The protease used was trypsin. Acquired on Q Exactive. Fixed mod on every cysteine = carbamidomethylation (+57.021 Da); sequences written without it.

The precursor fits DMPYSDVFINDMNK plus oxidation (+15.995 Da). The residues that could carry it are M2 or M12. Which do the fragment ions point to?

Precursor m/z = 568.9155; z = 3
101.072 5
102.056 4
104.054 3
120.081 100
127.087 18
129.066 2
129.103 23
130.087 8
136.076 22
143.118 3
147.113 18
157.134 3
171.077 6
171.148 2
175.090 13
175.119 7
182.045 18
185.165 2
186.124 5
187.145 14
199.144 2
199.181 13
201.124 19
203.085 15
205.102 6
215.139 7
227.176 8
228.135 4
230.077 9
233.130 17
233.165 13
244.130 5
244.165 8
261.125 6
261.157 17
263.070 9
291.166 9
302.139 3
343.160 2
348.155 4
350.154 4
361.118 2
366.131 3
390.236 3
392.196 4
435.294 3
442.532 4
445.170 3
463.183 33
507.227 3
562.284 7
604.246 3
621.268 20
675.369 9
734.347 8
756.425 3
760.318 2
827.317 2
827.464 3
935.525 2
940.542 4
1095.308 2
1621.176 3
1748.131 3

The modification is located at M2, i.e. DM[+15.9949]PYSDVFINDMNK. What is seen for b2 at 263.070, y5 at 621.268 and y6 at 734.347 fits M2 and does not fit M12.

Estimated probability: 0.99
Explained peaks:
- 147.113: y1
- 261.157: y2
- 392.196: y3
- 507.227: y4
- 621.268: y5
- 734.347: y6
- 263.070: b2
- 129.103: y1-H2O
- 130.087: y1-NH3
- 244.130: y2-NH3
- 604.246: y5-NH3
- 760.318: b7-CH4SO
- 343.160: IND internal
- 348.155: PYS internal
- 361.118: NDM internal
- 366.131: YSD internal
- 463.183: PYSD internal
- 104.054: Imm-M
- 120.081: Imm-F
- 136.076: Imm-Y
Likely also present: AMFLIGDVSGK (2+, m/z 569.30): b2 203.085, y3 291.166, b3 350.154, y4 390.236, y6 562.284, y7 675.369, y9 935.525